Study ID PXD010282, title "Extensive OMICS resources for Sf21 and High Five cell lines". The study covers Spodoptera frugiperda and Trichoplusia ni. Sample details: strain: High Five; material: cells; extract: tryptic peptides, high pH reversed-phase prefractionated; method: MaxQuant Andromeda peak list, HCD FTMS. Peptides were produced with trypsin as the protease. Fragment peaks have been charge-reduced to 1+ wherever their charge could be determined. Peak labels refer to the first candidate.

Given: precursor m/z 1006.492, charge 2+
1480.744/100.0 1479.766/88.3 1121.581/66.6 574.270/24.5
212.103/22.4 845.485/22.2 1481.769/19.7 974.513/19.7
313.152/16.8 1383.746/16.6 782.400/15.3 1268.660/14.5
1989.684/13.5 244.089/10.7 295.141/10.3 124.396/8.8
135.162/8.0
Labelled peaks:
* 845.485 = y8
* 974.513 = y9 +E
* 1121.581 = y10 +F
* 1268.660 = y11 +F
* 1479.766 = y13 +PN
* 782.400 = y14-NH3^2+
* 212.103 = internal-PN
* 295.141 = internal-PNT-H2O
* 313.152 = internal-PNT
Candidates, best first:
1. YGPNTPNFFEGTLQDAIK | fairly high, 90%
Formula: C92H134N22O29; Calculated monoisotopic mass: 2010.9687 Da; Explained intensity: 58%; Cleavages seen: 5 of 17; Source protein: FAS-associated factor 1 isoform X1 (LOC113502954, A0A7E5WIJ1); Location: 336-353; Taxon: Trichoplusia ni; Precursor neutral mass: 2010.969 Da; Stretches of unproven order: Y1-T5, P6-N7, G11-K18